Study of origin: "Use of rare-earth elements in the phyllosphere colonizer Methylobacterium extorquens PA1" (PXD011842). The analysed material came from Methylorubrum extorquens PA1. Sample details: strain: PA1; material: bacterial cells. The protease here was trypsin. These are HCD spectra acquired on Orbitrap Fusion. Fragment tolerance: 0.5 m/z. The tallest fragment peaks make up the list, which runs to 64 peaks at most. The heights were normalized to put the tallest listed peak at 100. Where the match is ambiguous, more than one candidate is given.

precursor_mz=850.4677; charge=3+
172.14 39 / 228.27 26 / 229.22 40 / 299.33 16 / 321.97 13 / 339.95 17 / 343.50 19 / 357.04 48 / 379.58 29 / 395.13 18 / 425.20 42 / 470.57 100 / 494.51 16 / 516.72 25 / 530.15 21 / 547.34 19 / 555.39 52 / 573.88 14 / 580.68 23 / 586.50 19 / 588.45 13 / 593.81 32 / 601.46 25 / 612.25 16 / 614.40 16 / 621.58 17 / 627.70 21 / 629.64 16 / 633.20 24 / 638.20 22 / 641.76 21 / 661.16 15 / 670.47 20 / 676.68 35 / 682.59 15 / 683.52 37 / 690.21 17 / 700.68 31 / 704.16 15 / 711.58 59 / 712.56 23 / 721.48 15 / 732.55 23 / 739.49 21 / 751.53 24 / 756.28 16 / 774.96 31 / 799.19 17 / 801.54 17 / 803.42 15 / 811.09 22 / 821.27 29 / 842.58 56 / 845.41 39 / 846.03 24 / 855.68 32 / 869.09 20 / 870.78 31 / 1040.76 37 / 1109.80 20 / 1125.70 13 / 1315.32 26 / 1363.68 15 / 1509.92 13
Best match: (+43.01)-QGQIPAVIYGGNQAPQAIAIDLIR
Conf.: 0.40
Observed mass: 2548.381 Da
Marked peaks:
- 470.57: b4
- 229.22: b2
- 172.14: b1
- 1040.76: y20²⁺
- 676.68: b13-H2O²⁺
- 700.68: y6
- 516.72: y4
- 1109.80: y10
- 869.09: b17²⁺
- 621.58: b12²⁺ or b6-NH3
- 629.64: y5
- 682.59: y6-H2O